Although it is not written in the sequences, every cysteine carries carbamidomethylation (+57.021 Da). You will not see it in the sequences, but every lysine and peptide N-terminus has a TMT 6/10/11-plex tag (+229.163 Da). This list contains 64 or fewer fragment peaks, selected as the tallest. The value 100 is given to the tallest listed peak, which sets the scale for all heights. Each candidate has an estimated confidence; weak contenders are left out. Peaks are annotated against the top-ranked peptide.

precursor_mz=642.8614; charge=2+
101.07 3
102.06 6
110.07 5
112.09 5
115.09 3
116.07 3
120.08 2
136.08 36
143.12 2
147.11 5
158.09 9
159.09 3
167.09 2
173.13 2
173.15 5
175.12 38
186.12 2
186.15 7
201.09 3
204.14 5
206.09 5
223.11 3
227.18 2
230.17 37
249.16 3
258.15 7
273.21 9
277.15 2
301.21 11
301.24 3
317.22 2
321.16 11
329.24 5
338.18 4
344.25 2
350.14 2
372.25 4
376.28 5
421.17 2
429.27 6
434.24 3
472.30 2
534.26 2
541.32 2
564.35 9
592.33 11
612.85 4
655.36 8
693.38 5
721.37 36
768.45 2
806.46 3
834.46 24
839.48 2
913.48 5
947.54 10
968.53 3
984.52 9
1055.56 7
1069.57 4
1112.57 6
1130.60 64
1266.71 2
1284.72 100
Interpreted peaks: 175.12 (y1 +R); 338.18 (y2 +Y); 564.35 (y4 +LL); 913.48 (y7 +GYE); 984.52 (y8 +A); 301.21 (b1 +A); 372.25 (b2 +A); 429.27 (b3 +G); 592.33 (b4 +Y); 721.37 (b5 +E); 834.46 (b6 +L); 947.54 (b7 +L); 158.09 (y1-NH3); 321.16 (y2-NH3); 434.24 (y3-NH3); 273.21 (a1); 344.25 (a2); 693.38 (a5); 806.46 (a6); 1284.72 (p); 227.18 (int. LL); 350.14 (int. GYE); 421.17 (int. AGYE); 102.06 (imm(E)); 112.09 (imm(R-NH3)); 136.08 (imm(Y)); 230.17 (whole tag)
Proposed sequence: AAGYELLYR [99%]
Mods: only the fixed ones; Formula: C57[13C]4H94N13[15N]O16; Calculated monoisotopic mass: 1283.7077 Da; Matched intensity: 67%; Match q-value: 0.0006; Source protein: Intracellular poly(3-hydroxybutyrate) depolymerase (phaZ1, Q0KCI0); Location: 44-52; Observed mass: 1283.708 Da; Order taken from the database: none

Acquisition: Sampled organism(s): Cupriavidus necator H16. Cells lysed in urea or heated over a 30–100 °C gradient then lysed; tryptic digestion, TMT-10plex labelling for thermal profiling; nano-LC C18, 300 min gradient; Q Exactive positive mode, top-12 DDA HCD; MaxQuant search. The sample: strain: H16; material: cells. The peptides result from digestion with trypsin. Acquisition was done on Q Exactive. Multiply charged fragments may be listed at their singly charged m/z, since the data were charge-deconvoluted.